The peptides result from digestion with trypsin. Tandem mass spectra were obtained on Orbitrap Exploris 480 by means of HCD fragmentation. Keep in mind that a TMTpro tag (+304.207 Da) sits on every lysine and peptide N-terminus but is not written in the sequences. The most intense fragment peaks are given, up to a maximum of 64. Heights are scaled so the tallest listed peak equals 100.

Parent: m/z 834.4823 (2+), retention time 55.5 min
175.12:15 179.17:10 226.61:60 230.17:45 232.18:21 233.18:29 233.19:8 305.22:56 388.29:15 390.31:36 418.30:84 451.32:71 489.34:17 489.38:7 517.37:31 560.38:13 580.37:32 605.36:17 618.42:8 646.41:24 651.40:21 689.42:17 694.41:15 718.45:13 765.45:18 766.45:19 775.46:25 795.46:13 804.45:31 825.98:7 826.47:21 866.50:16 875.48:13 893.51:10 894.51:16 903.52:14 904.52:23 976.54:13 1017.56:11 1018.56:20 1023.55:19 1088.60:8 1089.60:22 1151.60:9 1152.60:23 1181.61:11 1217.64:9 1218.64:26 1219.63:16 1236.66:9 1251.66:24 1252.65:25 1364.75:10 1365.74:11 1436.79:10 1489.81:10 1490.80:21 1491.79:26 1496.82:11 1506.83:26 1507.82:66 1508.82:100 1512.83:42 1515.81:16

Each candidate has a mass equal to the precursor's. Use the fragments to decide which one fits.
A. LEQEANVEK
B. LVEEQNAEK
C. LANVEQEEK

Candidate B: LVEEQNAEK.

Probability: 0.99
Ions assigned: b1 at 418.30, y1 at 451.32, tag ion at 305.22, a1 at 390.31, y2 at 580.37, b2 at 517.37, b4 at 775.46, b3 at 646.41, y3 at 651.40, y4 at 765.45, b5 at 903.52, b6 at 1017.56, y5 at 893.51, y7 at 1151.60, b8 at 1217.64, b7 at 1088.60, a3 at 618.42, a2 at 489.38